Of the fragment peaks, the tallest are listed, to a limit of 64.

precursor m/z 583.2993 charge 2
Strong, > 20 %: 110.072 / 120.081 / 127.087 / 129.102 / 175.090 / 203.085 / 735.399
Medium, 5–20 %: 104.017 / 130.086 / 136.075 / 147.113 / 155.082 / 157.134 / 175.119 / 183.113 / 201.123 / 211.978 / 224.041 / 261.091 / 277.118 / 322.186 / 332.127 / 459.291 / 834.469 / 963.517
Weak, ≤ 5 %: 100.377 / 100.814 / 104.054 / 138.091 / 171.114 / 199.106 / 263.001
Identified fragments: {"147.113": "y1 +K", "459.291": "y4 +QAL", "735.399": "y6 +FE", "834.469": "y7 +V", "963.517": "y8 +E", "203.085": "b2 +AM", "332.127": "b3 +E", "129.102": "y1-H2O", "130.086": "y1-NH3", "175.090": "a2", "261.091": "ME internal", "277.118": "FE internal", "104.054": "immonium M", "120.081": "immonium F"}
Match: AMEVFEQALK (confident)
Formula: C52H84N12O16S
Calculated mass: 1164.5849 Da
Precursor error: -0.7 ppm
Share of listed intensity explained: 53%
Cleavages seen: 5 of 9
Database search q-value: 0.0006

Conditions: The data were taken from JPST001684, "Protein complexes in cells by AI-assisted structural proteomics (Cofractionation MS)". Organism of origin: Bacillus subtilis subsp. subtilis str. 168. Experimental condition: strain: 168. Enzyme: trypsin. The instrument used was Q Exactive.